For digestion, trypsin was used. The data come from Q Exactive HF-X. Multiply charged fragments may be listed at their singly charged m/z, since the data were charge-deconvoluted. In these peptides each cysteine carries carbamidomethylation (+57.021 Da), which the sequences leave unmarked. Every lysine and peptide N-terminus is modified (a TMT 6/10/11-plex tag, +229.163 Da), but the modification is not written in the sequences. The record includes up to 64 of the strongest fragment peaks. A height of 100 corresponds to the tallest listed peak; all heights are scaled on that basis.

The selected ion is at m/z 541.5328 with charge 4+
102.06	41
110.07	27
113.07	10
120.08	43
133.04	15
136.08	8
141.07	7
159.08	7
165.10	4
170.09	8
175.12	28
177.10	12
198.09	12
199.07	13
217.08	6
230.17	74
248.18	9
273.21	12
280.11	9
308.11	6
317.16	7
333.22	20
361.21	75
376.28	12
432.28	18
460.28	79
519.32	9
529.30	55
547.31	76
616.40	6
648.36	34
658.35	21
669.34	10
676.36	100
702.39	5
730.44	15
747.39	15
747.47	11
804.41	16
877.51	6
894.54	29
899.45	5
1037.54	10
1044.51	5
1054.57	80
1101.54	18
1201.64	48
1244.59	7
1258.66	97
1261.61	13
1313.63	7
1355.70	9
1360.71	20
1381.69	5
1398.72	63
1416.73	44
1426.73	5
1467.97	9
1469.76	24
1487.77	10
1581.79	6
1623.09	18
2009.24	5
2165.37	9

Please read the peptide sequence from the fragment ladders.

The precursor, m/z 541.5328 with charge state 4+, has neutral mass 2162.102 Da.

y fragments, read from the C-terminus, starting with one water and one proton (19.018):
y1 175.12: +156.10 = R
y? 747.47: +572.35 = unidentified residues
y? 894.54: +147.07 = F
y? 1054.57: +160.03 = C(+57.02)
y? 1201.64: +147.07 = F
y? 1258.66: +57.02 = G
y? 1416.73: +158.07 = possibly A + S, or G + T
y? 1487.77: +71.04 = A
Whole peptide (MH+) minus the last y ion: 675.34 = unidentified residues

Reading the b ions from the N-terminus, with a proton (1.007) as the start:
b1 361.21: +360.20 = M with the terminal +229.16
b2 460.28: +99.07 = V
b3 547.31: +87.03 = S
b4 676.36: +129.05 = E
b5 747.39: +71.03 = A
b6 804.41: +57.02 = G

b 804.41 plus y 1258.66 differs from the neutral mass plus two protons by 101.05 = T

These singly charged ions give only part of the sequence: MVSEAGTGFCF[gap 572.35]R.

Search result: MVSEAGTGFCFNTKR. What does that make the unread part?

572.35 Da is NTK(tmt), whose residues add up to 572.349.
The whole peptide comes to 2162.102 Da, against 2162.102 measured.

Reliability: high, 99%
Fragment matches: 102.06 -> Imm-E, 120.08 -> Imm-F, 133.04 -> Imm-C(cam), 141.07 -> int. GT-H2O, 159.08 -> int. GT, 175.12 -> y1, 199.07 -> int. SE-H2O, 217.08 -> int. SE, 230.17 -> tag ion, 280.11 -> int. FC-CO, 308.11 -> int. FC, 333.22 -> a1, 361.21 -> b1, 432.28 -> a2, 460.28 -> b2, 519.32 -> a3, 529.30 -> b3-H2O, 547.31 -> b3, 616.40 -> y3-NH3, 648.36 -> a4, 658.35 -> b4-H2O, 676.36 -> b4, 730.44 -> y4-NH3, 747.39 -> b5, 747.47 -> y4, 804.41 -> b6, 877.51 -> y5-NH3, 894.54 -> y5, 1037.54 -> y6-NH3, 1054.57 -> y6, 1201.64 -> y7, 1258.66 -> y8, 1398.72 -> y10-H2O, 1416.73 -> y10, 1469.76 -> y11-H2O, 1487.77 -> y11